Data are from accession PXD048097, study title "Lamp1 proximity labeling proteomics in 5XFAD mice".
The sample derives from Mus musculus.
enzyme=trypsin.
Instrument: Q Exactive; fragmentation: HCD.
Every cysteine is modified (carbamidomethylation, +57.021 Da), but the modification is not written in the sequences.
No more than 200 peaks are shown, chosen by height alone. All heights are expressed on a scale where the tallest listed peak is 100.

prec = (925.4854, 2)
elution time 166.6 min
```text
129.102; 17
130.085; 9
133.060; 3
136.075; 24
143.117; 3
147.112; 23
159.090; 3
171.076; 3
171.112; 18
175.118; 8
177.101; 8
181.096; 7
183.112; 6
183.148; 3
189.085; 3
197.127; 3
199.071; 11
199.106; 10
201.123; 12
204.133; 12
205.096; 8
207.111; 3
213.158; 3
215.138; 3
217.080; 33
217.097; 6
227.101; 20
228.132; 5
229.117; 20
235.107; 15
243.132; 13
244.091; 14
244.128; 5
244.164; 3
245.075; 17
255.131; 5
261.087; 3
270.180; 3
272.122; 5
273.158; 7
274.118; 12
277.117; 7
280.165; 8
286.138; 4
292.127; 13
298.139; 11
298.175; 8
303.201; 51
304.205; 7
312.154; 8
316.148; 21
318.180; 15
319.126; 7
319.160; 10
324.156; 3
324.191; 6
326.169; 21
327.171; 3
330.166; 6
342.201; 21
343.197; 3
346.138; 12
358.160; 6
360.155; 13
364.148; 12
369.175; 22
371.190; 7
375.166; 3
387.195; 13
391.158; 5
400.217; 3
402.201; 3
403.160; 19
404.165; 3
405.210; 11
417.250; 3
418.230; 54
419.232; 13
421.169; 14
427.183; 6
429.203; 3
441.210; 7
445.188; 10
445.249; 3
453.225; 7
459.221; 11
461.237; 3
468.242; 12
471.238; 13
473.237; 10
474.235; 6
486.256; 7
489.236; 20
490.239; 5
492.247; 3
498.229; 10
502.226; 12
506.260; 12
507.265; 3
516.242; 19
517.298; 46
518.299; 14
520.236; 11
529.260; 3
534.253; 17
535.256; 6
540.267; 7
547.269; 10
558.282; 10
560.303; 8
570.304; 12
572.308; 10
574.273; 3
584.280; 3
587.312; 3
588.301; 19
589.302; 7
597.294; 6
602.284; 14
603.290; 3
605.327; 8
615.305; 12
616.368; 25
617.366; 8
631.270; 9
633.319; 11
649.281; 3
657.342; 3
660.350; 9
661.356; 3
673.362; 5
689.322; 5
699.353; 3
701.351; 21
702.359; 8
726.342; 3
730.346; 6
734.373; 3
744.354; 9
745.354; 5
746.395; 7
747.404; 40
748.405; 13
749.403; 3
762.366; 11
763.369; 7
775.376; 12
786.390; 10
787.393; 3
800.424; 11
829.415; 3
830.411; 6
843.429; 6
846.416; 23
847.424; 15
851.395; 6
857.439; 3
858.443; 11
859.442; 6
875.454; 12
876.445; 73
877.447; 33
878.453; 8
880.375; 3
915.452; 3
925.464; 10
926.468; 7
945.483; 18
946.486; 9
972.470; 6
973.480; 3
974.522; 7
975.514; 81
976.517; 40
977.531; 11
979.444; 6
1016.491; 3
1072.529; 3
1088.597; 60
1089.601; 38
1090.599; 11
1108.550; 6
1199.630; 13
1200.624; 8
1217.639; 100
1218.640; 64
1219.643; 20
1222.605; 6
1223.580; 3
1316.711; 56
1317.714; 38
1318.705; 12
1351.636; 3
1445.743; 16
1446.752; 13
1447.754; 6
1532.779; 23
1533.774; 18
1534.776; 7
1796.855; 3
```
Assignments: y11 (1217.639) | y9 (975.514) | y8 (876.445) | y11 13C (1218.640) | y10 (1088.597) | y12 (1316.711) | y4 (418.230) | y3 (303.201) | y5 (517.298) | y9 13C (976.517) | y7 (747.404) | y10 13C (1089.601) | y12 13C (1317.714) | y8 13C (877.447) | SE internal (217.080) | y6 (616.368) | y1 (147.112) | y14 (1532.779) | SEV internal (316.148) | VEL internal (342.201) | EV internal (229.117) | y11 13C2 (1219.643) | b5-H2O (516.242) | b2 (171.112) | y14 13C (1533.774) | b5 (534.253) | y1-H2O (129.102) | y13 (1445.743) | FS internal (235.107) | b3 (318.180) | y5 13C (518.299) | GFSE internal (421.169) | GFS internal (292.127) | y13 13C (1446.752) | y4 13C (419.232) | EL internal (243.132) | y7 13C (748.405) | VQ[Deamidated]M internal (360.155) | y11-H2O (1199.630) | GFS-H2O internal (274.118) | b8 (875.454) | a5 (506.260) | EV-CO internal (201.123) | b6-H2O (615.305) | FSE-H2O internal (346.138) | FSE internal (364.148) | y10 13C2 (1090.599) | b4 (405.210) | SE-H2O internal (199.071) | b7 (762.366) | SEV-H2O internal (298.139) | b6 (633.319) | y8-H2O (858.443) | SEVE internal (445.188) | y1-NH3 (130.085) | b7-H2O (744.354) | a6 (605.327) | y8 13C2 (878.453) | GF-CO internal (177.101) | GF internal (205.096) | y6 13C (617.366) | y11-H2O 13C (1200.624) | y3 13C (304.205) | b7 13C (763.369) | VVDG internal (371.190) | y14 13C2 (1534.776) | b9 (974.522) | EVE internal (358.160) | VEL-H2O internal (324.191) | b5 13C (535.256) | y8-H2O 13C (859.442) | y13 13C2 (1447.754) | FS-H2O internal (217.097) | VDG internal (272.122) | b7-H2O 13C (745.354) | Q[Deamidated]M internal (261.087) | FS-CO internal (207.111) | LV internal (213.158) | a7 (734.373) | SE-CO internal (189.085) | EL-CO internal (215.138) | b8-H2O (857.439) | a5 13C (507.265) | y4-H2O (400.217) | y7 13C2 (749.403) | a2 (143.117)
Candidates, best first:
1. LGFSEVELVQ[Deamidated]MVVDGVK (0.99)
Molecular formula: C83H136N18O27S
Theoretical neutral mass: 1848.9543 Da
Precursor error: +1.1 ppm
Matched intensity: 64%
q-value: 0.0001
Neutral mass: 1848.956 Da
Order not fixed by the main ion series: L1-G2, G15-V16